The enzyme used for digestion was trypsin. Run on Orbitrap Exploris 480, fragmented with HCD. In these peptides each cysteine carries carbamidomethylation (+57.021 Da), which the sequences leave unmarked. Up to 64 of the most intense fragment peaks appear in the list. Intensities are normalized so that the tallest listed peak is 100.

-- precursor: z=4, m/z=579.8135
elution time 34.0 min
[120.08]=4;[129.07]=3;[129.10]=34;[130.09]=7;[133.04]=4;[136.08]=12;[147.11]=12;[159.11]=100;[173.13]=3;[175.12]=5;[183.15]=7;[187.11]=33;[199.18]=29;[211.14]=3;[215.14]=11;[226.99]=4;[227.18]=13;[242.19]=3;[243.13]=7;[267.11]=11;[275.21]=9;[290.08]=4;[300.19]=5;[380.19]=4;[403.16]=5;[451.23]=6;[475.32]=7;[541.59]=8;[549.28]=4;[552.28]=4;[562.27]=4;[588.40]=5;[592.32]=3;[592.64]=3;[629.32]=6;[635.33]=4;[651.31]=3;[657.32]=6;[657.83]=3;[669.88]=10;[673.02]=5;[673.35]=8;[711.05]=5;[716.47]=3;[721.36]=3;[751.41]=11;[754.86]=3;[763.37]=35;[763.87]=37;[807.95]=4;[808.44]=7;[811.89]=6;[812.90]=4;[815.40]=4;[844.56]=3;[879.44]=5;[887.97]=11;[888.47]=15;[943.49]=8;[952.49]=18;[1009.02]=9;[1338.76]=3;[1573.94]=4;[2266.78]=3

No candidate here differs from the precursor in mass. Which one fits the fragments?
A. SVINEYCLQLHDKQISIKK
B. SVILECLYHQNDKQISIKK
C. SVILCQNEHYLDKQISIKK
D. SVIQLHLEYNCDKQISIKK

Option B.

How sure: 99%
Ions assigned:
mz,ion
159.11,y4 3+
129.10,y1-H2O
187.11,b2
199.18,int IL-CO
952.49,y15 2+
888.47,y14 2+ iso1
227.18,int IL
136.08,imm. Y
147.11,y1
215.14,int LE-CO
887.97,y14 2+
751.41,y12 2+
669.88,y11 2+
1009.02,y16 2+
275.21,y2
943.49,y15-H2O 2+
808.44,y13 2+ iso1
475.32,y4
243.13,int LE
130.09,y1-NH3
403.16,int LEC
300.19,b3
673.02,y16 3+
588.40,y5
807.95,y13 2+
635.33,y15 3+
290.08,int EC
549.28,b9-H2O 2+
133.04,imm. C(cam)
592.32,y14 3+
1338.76,y11
716.47,y6
242.19,int IK
844.56,y7